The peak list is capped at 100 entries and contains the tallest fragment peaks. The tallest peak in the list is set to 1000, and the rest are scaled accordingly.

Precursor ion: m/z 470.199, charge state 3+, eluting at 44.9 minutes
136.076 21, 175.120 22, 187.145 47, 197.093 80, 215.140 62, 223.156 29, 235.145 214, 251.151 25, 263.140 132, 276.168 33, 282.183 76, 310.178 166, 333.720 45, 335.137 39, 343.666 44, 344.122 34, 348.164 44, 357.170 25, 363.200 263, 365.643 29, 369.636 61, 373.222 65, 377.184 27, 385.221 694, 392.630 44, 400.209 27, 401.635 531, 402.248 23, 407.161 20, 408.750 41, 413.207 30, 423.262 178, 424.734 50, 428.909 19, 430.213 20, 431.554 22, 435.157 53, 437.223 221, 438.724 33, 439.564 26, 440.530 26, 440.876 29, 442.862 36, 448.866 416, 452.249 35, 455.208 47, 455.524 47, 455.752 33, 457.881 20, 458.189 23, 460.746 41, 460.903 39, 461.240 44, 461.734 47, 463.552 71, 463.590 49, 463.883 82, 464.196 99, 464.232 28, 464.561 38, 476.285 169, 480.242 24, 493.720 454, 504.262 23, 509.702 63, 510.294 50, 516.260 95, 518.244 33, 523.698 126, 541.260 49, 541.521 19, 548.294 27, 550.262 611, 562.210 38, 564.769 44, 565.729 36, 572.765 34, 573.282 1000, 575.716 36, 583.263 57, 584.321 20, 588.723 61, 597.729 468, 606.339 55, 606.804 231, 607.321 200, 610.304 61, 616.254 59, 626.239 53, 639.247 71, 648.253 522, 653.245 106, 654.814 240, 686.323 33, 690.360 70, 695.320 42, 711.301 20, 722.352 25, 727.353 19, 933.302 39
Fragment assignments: 175.12 y1 +R | 276.17 y2 +T | 363.20 y3 +S | 476.29 y4 +L | 607.32 y5 +M | 722.35 y6 +D | 562.21 y9²⁺ +TM(ox)D(ca) | 597.73 y10²⁺ +A | 648.25 y11²⁺ +T | 215.14 b2 +IT | 933.30 b8 | 565.73 y10-CH4SO²⁺ | 588.72 y10-H2O²⁺ | 616.25 y11-CH4SO²⁺ | 639.25 y11-H2O²⁺ | 187.15 a2 | 448.87 prec-CH4SO³⁺ | 464.20 prec-H2O³⁺
Candidates:
1) ITATM(ox)DDMLSTR and a calcium ion in place of two protons (+37.947 Da), position not fixed by the fragments (very likely)
Protein match: AT-rich interactive domain-containing protein 1A (Arid1a, A2BH40)
Protein's organism: Mus musculus
Neutral mass: 1407.575 Da

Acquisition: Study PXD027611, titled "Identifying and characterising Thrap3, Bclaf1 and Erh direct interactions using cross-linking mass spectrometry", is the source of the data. The sample analysed here came from Mus musculus. Sample details: strain: mouse embryonic stem cells; material: nuclear extract; treatment: DSSO cross-linking; extract: anti-ARID1A immunoprecipitation, high-pH reversed-phase fractionated. Digest: trypsin. Instrument and fragmentation method: Orbitrap Fusion Lumos, CID.